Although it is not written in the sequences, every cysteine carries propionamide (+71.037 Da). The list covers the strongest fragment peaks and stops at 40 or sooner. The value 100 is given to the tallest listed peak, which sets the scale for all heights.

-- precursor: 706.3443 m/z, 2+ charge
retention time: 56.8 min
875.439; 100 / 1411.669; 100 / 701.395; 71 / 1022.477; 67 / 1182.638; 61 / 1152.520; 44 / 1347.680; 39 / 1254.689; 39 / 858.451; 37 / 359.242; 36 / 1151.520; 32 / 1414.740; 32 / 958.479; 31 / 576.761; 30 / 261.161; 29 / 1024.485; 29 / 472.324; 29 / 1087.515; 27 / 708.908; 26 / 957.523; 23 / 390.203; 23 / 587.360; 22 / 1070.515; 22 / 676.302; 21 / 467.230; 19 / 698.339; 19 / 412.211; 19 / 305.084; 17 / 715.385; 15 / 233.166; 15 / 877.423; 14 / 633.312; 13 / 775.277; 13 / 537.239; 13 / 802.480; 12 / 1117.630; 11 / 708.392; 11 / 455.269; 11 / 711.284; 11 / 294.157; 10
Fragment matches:
y3+ +LAR 359.242
y4+ +L 472.324
y6+ +ND 701.395
y7+ +C 875.439
y8+ +M(ox) 1022.477
y9+ +E 1151.520
b2+ +FL 261.161
b3+ +E 390.203
b4+ +M(ox) 537.239
b5+ +C 711.284
y8-CH4SO+ 958.479
y9-CH4SO+ 1087.515
a2+ 233.166
parent+ 1411.669
y9+ isotope 1152.520
Candidates, best first:
  FLEM(ox)CNDLLAR (almost certain, 99%)
Molecular formula: C60H98N16O19S2
Theoretical neutral mass: 1410.6636 Da
Intensity explained: 53%
Cleavages seen: 6 of 10
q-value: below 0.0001
Protein: Heat shock 70 kDa protein 4 (HSPA4, P34932)
Residues: 306-316
Measured neutral mass: 1410.674 Da
Order not shown by the fragments: F1-L2, N6-D7, L9-R11

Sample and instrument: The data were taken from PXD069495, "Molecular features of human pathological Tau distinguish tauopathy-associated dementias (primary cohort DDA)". Biological source: Homo sapiens. Recorded for this sample: material: cerebral cortex; clinical group: chronic traumatic encephalopathy; extract: sarkosyl-insoluble fraction. For digestion, trypsin was used. What were the spectra measured on? timsTOF Pro.